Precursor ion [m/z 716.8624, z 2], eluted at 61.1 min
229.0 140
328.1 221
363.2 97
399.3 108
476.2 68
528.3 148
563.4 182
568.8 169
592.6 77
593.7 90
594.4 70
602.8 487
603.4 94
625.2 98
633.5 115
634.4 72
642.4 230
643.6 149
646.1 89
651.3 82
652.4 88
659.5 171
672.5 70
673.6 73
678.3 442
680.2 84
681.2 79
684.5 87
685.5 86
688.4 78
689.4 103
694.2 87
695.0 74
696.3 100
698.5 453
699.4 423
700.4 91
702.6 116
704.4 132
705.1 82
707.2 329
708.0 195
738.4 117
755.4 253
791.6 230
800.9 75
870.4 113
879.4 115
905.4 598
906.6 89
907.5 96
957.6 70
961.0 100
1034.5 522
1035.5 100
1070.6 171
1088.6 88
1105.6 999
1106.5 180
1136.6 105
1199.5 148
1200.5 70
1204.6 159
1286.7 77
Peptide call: DLVAENLDSLESK
Match confidence: 0.99
Close rivals: none
Molecular formula: C60H101N15O25
Intensity explained: 59%
Bonds covered: 12 of 12
Species: Butyrivibrio fibrisolvens
Order taken from the database: none
Matched peaks:
b2: 229.0
b3: 328.1
y3: 363.2
b4: 399.3
y4: 476.2
b5: 528.3
y5: 563.4
y11^2+: 602.8
b6-17: 625.2
b6: 642.4
y12^2+: 659.5
y6: 678.3
b7-17: 738.4
b7: 755.4
y7: 791.6
b8: 870.4
y8: 905.4
y8 13C: 906.6
b9: 957.6
y9: 1034.5
y9 13C: 1035.5
b10: 1070.6
y10: 1105.6
y10 13C: 1106.5
b11: 1199.5
b11 13C: 1200.5
y11: 1204.6
b12: 1286.7

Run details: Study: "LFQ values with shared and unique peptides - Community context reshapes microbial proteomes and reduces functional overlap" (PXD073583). Conditions of this sample: medium: YCFA medium. The proteins underwent trypsin digestion. The experiment used CID for fragmentation. The fragment scans are low resolution (about ±0.5 m/z).